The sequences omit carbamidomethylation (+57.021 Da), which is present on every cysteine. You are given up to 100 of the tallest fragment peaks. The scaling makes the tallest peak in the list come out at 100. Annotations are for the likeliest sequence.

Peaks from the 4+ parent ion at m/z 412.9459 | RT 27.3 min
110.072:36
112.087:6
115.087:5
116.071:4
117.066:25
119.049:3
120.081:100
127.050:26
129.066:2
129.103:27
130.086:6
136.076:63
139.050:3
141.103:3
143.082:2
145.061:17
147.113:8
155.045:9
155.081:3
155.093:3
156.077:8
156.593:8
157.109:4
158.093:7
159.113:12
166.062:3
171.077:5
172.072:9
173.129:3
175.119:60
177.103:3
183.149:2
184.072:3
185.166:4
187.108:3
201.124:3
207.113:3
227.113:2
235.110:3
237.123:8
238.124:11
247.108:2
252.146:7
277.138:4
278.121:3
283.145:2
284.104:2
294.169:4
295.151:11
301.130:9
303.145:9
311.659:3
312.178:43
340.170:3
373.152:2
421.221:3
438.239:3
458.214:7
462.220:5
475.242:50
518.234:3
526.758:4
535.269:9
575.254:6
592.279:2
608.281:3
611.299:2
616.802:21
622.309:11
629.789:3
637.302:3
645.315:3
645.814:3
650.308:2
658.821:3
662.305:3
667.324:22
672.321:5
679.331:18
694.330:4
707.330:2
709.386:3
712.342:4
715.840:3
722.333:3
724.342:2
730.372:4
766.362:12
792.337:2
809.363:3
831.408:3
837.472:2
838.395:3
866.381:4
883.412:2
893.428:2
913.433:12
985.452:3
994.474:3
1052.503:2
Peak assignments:
- y1 +R, 175.119
- y2 +H, 312.178
- y2(2+), 156.593
- y3 +Y, 475.242
- y3(2+), 238.124
- y4 +F, 622.309
- y4(2+), 311.659
- y5 +G, 679.331
- y5(2+), 340.170
- y5(3+), 227.113
- y6 +S, 766.362
- y7 +F, 913.433
- y8(2+) +R, 535.269
- y9(2+) +Y, 616.802
- y10(2+) +T, 667.324
- y11(2+) +N, 724.342
- b2 +GS, 145.061
- b8, 883.412
- y1-H2O, 157.109
- y1-NH3, 158.093
- y2-H2O, 294.169
- y2-NH3, 295.151
- y3-NH3, 458.214
- y4-NH3(2+), 303.145
- y5-NH3, 662.305
- y8-NH3, 1052.503
- y8-NH3(2+), 526.758
- y11-NH3(2+), 715.840
- b2-H2O, 127.050
- b3-H2O, 184.072
- b8-NH3, 866.381
- a2, 117.066
- internal GN, 172.072
- internal FS-CO, 207.113
- internal FS, 235.110
- internal YH, 301.130
- internal TYR, 421.221
- H immonium, 110.072
- R-NH3 immonium, 112.087
- F immonium, 120.081
- Y immonium, 136.076
Putative peptide: GSGNTYRFSGFYHR [almost certain]
Elemental formula: C74H101N23O21 | Calculated mass: 1647.7542 Da | Mass error: +0.2 ppm | Intensity explained: 73% | Backbone bonds with an ion: 12 of 13

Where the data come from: Sample conditions: run type: standard. Method used for fragmentation: HCD. The sample consists of synthetic peptides.